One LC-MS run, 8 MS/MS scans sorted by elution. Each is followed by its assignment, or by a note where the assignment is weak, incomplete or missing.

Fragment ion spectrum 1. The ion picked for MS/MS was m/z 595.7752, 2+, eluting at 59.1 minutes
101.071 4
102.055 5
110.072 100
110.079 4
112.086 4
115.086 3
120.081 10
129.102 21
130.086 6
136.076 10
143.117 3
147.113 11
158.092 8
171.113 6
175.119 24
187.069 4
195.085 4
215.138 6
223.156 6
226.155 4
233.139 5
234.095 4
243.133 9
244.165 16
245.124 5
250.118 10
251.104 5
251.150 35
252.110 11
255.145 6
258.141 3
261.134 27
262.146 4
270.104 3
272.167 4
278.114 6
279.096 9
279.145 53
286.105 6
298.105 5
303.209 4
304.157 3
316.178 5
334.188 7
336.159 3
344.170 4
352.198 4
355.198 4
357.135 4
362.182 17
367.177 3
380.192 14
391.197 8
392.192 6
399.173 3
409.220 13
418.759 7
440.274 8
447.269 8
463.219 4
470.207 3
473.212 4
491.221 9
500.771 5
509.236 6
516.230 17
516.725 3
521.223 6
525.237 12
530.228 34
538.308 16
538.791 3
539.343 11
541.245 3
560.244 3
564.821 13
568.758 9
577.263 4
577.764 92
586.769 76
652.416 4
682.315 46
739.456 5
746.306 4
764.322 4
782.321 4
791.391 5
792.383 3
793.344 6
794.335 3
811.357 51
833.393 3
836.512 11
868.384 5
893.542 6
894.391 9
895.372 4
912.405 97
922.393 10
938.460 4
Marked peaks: 175.119 (y(1) +R), 409.220 (y(3) +FS), 682.315 (y(6) +SGE), 811.357 (y(7) +E), 912.405 (y(8) +T), 525.237 (y(9)++ +H), 279.145 (b(2) +[+27.9949]-LH), 380.192 (b(3) +T), 509.236 (b(4) +E), 158.092 (y(1)-NH3), 245.124 (y(2)-NH3), 392.192 (y(3)-NH3), 793.344 (y(7)-H2O), 794.335 (y(7)-NH3), 894.391 (y(8)-H2O), 895.372 (y(8)-NH3), 516.230 (y(9)-H2O++), 516.725 (y(9)-NH3++), 261.134 (b(2)-H2O), 362.182 (b(3)-H2O), 491.221 (b(4)-H2O), 764.322 (b(7)-H2O), 251.150 (a(2)), 352.198 (a(3)), 586.769 (parent-H2O++), 102.055 (imm. E), 110.072 (imm. H), 112.086 (imm. R-NH3), 120.081 (imm. F)
Likeliest peptide: [+27.9949]-LHTESGEFSR (0.90)

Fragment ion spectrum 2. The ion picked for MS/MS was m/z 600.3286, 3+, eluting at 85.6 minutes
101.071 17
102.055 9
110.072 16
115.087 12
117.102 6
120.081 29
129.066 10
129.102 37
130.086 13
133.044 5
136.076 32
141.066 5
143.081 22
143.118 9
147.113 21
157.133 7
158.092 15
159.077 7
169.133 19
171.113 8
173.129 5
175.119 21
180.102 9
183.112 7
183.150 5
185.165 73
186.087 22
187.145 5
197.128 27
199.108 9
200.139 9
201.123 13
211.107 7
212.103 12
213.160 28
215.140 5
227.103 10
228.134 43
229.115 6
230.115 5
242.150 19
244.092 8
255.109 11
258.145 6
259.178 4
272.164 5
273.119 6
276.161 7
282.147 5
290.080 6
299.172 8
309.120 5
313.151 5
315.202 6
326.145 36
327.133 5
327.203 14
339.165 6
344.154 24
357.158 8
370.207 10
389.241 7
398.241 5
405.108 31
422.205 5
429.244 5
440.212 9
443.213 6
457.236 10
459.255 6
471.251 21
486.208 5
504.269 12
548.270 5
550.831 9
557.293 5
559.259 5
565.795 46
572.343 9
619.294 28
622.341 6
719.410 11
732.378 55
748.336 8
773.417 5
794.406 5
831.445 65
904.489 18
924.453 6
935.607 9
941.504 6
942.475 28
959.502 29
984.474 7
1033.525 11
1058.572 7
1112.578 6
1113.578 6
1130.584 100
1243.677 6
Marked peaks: 147.113 (y(1) +K), 459.255 (y(4) +D[-18.0106]SK), 572.343 (y(5) +I), 719.410 (y(6) +F), 904.489 (y(8) +GQ), 1033.525 (y(9) +E), 1130.584 (y(10) +P), 565.795 (y(10)++), 1243.677 (y(11) +I), 622.341 (y(11)++), 213.160 (b(2) +VL), 327.203 (b(3) +N), 398.241 (b(4) +A), 129.102 (y(1)-H2O), 130.086 (y(1)-NH3), 1112.578 (y(10)-H2O), 185.165 (a(2)), 212.103 (internal-ASA-H2O), 230.115 (internal-ASA), 255.109 (internal-NAS-H2O), 273.119 (internal-NAS), 299.172 (internal-LNA), 313.151 (internal-D[-18.0106]SK), 344.154 (internal-NASA), 101.071 (imm. Q), 102.055 (imm. E), 120.081 (imm. F), 1113.578 (y(10)-H2O isotope)
Likeliest peptide: VLNASAIPEGQFID[-18.0106]SKK (0.65); else VLNASAIPEGQFIDS[-18.0106]KK (0.20)
Positional isomers that this scan does not fully resolve.

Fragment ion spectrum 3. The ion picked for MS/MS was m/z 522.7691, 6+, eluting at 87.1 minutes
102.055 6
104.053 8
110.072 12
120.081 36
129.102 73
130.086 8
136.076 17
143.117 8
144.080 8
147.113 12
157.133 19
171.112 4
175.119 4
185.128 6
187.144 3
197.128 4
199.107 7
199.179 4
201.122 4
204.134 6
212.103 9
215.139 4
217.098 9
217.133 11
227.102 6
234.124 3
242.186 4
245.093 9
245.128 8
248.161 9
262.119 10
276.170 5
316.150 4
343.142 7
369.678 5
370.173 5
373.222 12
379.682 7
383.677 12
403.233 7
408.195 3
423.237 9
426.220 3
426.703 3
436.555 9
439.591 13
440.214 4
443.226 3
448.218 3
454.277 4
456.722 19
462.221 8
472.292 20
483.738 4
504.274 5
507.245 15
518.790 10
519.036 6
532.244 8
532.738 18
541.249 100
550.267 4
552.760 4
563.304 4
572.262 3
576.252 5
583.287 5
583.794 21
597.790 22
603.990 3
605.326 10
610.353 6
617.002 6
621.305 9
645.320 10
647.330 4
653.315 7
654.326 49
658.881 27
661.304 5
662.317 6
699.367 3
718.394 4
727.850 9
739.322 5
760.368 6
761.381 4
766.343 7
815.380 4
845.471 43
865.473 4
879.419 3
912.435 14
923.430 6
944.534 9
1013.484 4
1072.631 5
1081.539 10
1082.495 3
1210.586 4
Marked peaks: 147.113 (y(1) +K), 550.267 (y(4) +C[+71.0371]TQ), 621.305 (y(5) +A), 379.682 (y(6)++ +H), 815.380 (y(7) +G), 408.195 (y(7)++), 912.435 (y(8) +P), 456.722 (y(8)++), 1013.484 (y(9) +T), 507.245 (y(9)++), 727.850 (y(13)++), 699.367 (y(19)+++), 185.128 (b(2) +AL), 661.304 (b(6)), 760.368 (b(7) +V), 923.430 (b(8) +Y), 462.221 (b(8)++), 583.287 (b(10)++ +LE), 662.317 (b(12)++ +GT), 129.102 (y(1)-H2O), 130.086 (y(1)-NH3), 653.315 (b(12)-H2O++), 157.133 (a(2)), 316.150 (internal-LSD), 343.142 (internal-PNM), 102.055 (imm. E), 104.053 (imm. M), 110.072 (imm. H), 136.076 (imm. Y)
Likeliest peptide: ALSDHHVYLEGTLLKPNMVTPGHAC[+71.0371]TQK (0.70)

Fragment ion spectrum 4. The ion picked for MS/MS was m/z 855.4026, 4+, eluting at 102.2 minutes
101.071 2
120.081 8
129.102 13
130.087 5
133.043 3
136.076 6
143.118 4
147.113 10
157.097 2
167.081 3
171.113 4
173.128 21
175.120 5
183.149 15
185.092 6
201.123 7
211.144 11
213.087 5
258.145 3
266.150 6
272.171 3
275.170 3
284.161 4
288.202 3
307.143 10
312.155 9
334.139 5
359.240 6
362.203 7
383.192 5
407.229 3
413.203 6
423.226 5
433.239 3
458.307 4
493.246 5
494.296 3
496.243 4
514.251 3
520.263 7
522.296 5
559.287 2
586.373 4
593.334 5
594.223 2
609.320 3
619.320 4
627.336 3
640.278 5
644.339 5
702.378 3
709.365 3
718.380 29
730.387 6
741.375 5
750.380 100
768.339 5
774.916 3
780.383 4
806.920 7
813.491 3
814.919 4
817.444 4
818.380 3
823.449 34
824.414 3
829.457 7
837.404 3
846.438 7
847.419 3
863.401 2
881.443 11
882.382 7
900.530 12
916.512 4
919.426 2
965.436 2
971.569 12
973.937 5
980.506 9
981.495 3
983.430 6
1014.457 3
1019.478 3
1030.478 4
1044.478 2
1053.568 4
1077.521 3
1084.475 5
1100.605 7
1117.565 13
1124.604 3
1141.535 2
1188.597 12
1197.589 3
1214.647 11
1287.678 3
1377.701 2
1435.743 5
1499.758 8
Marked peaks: 147.113 (y(1) +K), 307.143 (y(2) +C[+57.0215]), 493.246 (y(4) +SV), 640.278 (y(5) +M[+15.9949]), 768.339 (y(6) +Q), 882.382 (y(7) +N), 983.430 (y(8) +T), 1084.475 (y(9) +T), 973.937 (y(17)++), 1030.478 (y(18)++ +I), 201.123 (b(2) +SL), 413.203 (b(4) +PS[+27.9949]), 129.102 (y(1)-H2O), 130.087 (y(1)-NH3), 818.380 (y(7)-CH4SO), 919.426 (y(8)-CH4SO), 173.128 (a(2)), 101.071 (imm. Q), 133.043 (imm. C(cam))
Likeliest peptide: SLPS[+27.9949]VETLGC[+57.0215]TSVIC[+57.0215]SDKTGTLTTNQM[+15.9949]SVC[+57.0215]K (0.20); else [+27.9949]-SLPSVETLGC[+57.0215]TSVIC[+57.0215]SDKTGTLTTNQM[+15.9949]SVC[+57.0215]K (0.05)
Positional isomers that this scan does not fully resolve.

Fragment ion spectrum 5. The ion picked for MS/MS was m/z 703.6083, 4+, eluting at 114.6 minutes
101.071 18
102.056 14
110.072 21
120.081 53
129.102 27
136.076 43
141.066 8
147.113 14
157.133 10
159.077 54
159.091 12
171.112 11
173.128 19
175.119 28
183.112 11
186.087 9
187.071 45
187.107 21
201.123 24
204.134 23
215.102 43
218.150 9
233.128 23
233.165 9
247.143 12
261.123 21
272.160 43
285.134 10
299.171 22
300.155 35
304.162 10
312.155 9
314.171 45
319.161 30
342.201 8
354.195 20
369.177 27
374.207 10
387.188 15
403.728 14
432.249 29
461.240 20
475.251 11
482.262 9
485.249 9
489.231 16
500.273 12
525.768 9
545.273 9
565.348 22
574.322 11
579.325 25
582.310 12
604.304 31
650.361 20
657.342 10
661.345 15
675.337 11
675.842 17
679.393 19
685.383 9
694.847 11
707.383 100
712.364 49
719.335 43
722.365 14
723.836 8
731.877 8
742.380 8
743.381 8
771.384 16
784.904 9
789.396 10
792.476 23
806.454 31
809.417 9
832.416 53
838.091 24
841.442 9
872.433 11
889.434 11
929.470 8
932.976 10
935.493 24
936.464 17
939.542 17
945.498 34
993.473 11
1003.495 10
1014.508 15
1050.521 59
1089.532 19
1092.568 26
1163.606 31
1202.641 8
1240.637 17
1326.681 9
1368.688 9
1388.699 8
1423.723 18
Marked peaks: 175.119 (y(1) +R), 304.162 (y(2) +E), 579.325 (y(4) +FK), 650.361 (y(5) +A), 707.383 (y(6) +G), 354.195 (y(6)++), 806.454 (y(7) +V), 403.728 (y(7)++), 935.493 (y(8) +E), 1050.521 (y(9) +D), 525.768 (y(9)++), 1163.606 (y(10) +I), 582.310 (y(10)++), 1326.681 (y(11) +Y), 1423.723 (y(12) +P), 712.364 (y(12)++), 475.251 (y(12)+++), 932.976 (y(16)++), 1014.508 (y(17)++ +Y), 722.365 (y(18)+++ +H), 771.384 (y(19)+++ +F), 838.091 (y(21)+++ +SI), 187.071 (b(2) +DA), 300.155 (b(3) +I), 387.188 (b(4) +S), 500.273 (b(5) +I), 1388.699 (b(12)), 694.847 (b(12)++), 743.381 (b(13)++ +P), 1003.495 (b(17)++), 369.177 (b(4)-H2O), 482.262 (b(5)-H2O), 159.077 (a(2)), 272.160 (a(3)), 173.128 (internal-IS-CO), 183.112 (internal-IS-H2O), 186.087 (internal-GQ), 201.123 (internal-IS), 233.128 (internal-PY-CO), 261.123 (internal-PY), 285.134 (internal-FH), 374.207 (internal-PYI), 485.249 (internal-SIFH), 489.231 (internal-PYID), 101.071 (imm. Q), 102.056 (imm. E), 110.072 (imm. H), 120.081 (imm. F), 136.076 (imm. Y)
Likeliest peptide: DAISIFHYAK[+57.0215]GQPYIDEVGAFKER (0.70)

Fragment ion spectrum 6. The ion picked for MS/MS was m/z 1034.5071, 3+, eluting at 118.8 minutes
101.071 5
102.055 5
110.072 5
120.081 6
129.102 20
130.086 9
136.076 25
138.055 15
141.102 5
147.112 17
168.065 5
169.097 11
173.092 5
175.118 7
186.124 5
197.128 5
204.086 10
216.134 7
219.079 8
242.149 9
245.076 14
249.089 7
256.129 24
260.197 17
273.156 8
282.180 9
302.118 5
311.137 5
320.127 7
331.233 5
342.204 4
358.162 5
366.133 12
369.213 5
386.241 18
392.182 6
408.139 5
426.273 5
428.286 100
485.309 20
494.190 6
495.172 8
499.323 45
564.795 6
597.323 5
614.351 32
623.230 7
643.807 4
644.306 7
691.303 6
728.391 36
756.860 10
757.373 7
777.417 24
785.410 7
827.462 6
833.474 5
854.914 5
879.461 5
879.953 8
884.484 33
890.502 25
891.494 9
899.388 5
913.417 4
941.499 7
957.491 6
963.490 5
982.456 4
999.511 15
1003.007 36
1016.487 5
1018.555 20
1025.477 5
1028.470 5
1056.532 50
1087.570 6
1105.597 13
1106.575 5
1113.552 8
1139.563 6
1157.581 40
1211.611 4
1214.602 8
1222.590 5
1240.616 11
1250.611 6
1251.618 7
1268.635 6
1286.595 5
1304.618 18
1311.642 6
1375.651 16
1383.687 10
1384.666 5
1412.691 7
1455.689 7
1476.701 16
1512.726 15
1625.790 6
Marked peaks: 147.112 (y(1) +K), 260.197 (y(2) +L), 331.233 (y(3) +A), 428.286 (y(4) +P), 499.323 (y(5) +A), 728.391 (y(7) +ND), 827.462 (y(8) +V), 884.484 (y(9) +G), 999.511 (y(10) +D), 1056.532 (y(11) +G), 1157.581 (y(12) +T), 1304.618 (y(13) +M[+15.9949]), 1375.651 (y(14) +A), 1476.701 (y(15) +T), 273.156 (b(2) +SK[+57.0215]), 386.241 (b(3) +I), 485.309 (b(4) +V), 614.351 (b(5) +E), 777.417 (b(6) +Y), 890.502 (b(7) +L), 1018.555 (b(8) +Q), 1105.597 (b(9) +S), 1383.687 (b(11) +YD), 1512.726 (b(12) +E), 756.860 (b(12)++), 1625.790 (b(13) +I), 129.102 (y(1)-H2O), 130.086 (y(1)-NH3), 1139.563 (y(12)-H2O), 1240.616 (y(13)-CH4SO), 1286.595 (y(13)-H2O), 643.807 (y(13)-H2O++), 256.129 (b(2)-NH3), 369.213 (b(3)-NH3), 597.323 (b(5)-NH3), 1087.570 (b(9)-H2O), 1251.618 (b(10)-NH3), 141.102 (internal-AP-CO), 169.097 (internal-AP), 173.092 (internal-TA), 219.079 (internal-AM[+15.9949]), 242.149 (internal-LQ), 245.076 (internal-DE), 249.089 (internal-M[+15.9949]T), 282.180 (internal-PAL), 302.118 (internal-TAM[+15.9949]-H2O), 320.127 (internal-TAM[+15.9949]), 342.204 (internal-IVE), 358.162 (internal-DEI), 366.133 (internal-SYD), 392.182 (internal-VEY), 408.139 (internal-YDE), 494.190 (internal-QSYD), 495.172 (internal-SYDE), 101.071 (imm. Q), 102.055 (imm. E), 136.076 (imm. Y), 644.306 (y(13)-H2O++ isotope)
Likeliest peptide: SK[+57.0215]IVEYLQSYDEITAM[+15.9949]TGDGVNDAPALK (0.70)

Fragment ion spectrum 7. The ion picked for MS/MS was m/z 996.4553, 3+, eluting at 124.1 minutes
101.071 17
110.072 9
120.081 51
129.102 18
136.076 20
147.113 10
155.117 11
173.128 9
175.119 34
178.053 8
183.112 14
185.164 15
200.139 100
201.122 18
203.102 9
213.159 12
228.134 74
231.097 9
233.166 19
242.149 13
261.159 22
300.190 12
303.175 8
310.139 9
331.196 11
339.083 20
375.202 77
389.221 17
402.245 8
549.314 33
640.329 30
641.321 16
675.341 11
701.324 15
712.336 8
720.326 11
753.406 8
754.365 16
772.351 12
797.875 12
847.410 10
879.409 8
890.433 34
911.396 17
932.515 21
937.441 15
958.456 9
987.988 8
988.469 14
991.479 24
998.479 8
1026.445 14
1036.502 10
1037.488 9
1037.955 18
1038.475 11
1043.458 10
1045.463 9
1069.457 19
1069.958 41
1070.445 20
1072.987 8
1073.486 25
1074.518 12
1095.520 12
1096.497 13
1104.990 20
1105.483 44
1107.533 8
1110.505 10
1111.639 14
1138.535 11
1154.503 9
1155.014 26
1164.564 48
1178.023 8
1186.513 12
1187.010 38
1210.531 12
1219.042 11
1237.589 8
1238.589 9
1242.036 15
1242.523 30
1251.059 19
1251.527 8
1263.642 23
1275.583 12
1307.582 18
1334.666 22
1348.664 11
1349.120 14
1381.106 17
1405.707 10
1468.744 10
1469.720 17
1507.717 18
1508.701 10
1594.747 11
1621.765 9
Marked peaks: 175.119 (y(1) +R), 303.175 (y(2) +Q), 402.245 (y(3) +V), 549.314 (y(4) +F), 890.433 (y(7) +PED), 991.479 (y(8) +T), 1069.457 (y(18)++), 1104.990 (y(19)++ +A), 1186.513 (y(20)++ +Y), 228.134 (b(2) +NI), 375.202 (b(3) +F), 1074.518 (y(9)-CH4SO), 1237.589 (y(10)-CH4SO), 1154.503 (y(20)-CH4SO++), 1242.036 (y(21)-NH3++), 200.139 (a(2)), 101.071 (imm. Q), 110.072 (imm. H), 120.081 (imm. F), 136.076 (imm. Y), 1069.958 (y(18)++ isotope), 1105.483 (y(19)++ isotope), 1238.589 (y(10)-CH4SO isotope)
Likeliest peptide: NIFLQYASTEVD[-18.0106]GEHYM[+15.9949]TPEDFVQR (0.35); else NIFLQYAST[-18.0106]EVDGEHYM[+15.9949]TPEDFVQR (0.15); else NIFLQYAS[-18.0106]TEVDGEHYM[+15.9949]TPEDFVQR (0.10); else NIFLQYASTE[-18.0106]VDGEHYM[+15.9949]TPEDFVQR (0.10)
Positional isomers that this scan does not fully resolve.

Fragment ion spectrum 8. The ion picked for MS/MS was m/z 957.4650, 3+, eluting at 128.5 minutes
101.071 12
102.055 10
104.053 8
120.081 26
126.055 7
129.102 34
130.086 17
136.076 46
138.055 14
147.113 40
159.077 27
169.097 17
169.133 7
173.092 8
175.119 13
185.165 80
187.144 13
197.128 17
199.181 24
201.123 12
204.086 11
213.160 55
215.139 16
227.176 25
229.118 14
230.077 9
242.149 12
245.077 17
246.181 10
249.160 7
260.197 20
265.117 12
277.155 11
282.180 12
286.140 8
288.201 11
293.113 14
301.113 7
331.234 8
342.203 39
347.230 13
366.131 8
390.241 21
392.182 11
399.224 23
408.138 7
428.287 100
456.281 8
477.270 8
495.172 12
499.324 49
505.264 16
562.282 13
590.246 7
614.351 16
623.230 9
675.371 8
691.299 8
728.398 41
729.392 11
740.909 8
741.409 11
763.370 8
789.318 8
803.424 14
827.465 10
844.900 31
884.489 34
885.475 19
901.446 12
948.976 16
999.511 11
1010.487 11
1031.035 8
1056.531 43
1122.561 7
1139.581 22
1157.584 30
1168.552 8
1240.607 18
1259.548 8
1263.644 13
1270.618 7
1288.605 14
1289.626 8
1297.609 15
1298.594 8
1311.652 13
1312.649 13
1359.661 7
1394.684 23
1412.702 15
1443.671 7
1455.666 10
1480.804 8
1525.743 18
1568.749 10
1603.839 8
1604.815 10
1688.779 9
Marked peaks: 147.113 (y(1) +K), 260.197 (y(2) +L), 331.234 (y(3) +A), 428.287 (y(4) +P), 499.324 (y(5) +A), 614.351 (y(6) +D), 728.398 (y(7) +N), 827.465 (y(8) +V), 884.489 (y(9) +G), 999.511 (y(10) +D), 1056.531 (y(11) +G), 1157.584 (y(12) +T), 1359.661 (y(14) +AM), 213.160 (b(2) +IV), 399.224 (b(3) +E[+57.0215]), 562.282 (b(4) +Y), 675.371 (b(5) +L), 803.424 (b(6) +Q), 1168.552 (b(9) +SYD), 129.102 (y(1)-H2O), 130.086 (y(1)-NH3), 1270.618 (y(13)-H2O), 1443.671 (y(15)-NH3), 185.165 (a(2)), 159.077 (internal-TG), 169.097 (internal-AP), 173.092 (internal-TA), 187.144 (internal-IT-CO), 197.128 (internal-IT-H2O), 215.139 (internal-IT), 230.077 (internal-ND), 242.149 (internal-LQ), 245.077 (internal-DE), 249.160 (internal-YL-CO), 277.155 (internal-YL), 282.180 (internal-PAL), 286.140 (internal-VE[+57.0215]), 301.113 (internal-NDA), 366.131 (internal-SYD), 408.138 (internal-YDE), 495.172 (internal-SYDE), 101.071 (imm. Q), 102.055 (imm. E), 104.053 (imm. M), 136.076 (imm. Y)
Likeliest peptide: IVE[+57.0215]YLQSYDEITAMTGDGVNDAPALK (0.65)

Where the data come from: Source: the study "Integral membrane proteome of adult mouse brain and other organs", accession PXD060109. Origin (species): Mus musculus. Recorded for this sample: genotype: wild type; material: skeletal muscle; extract: integral membrane fraction (carbonate-extracted); time: adult. The digest was prepared with trypsin.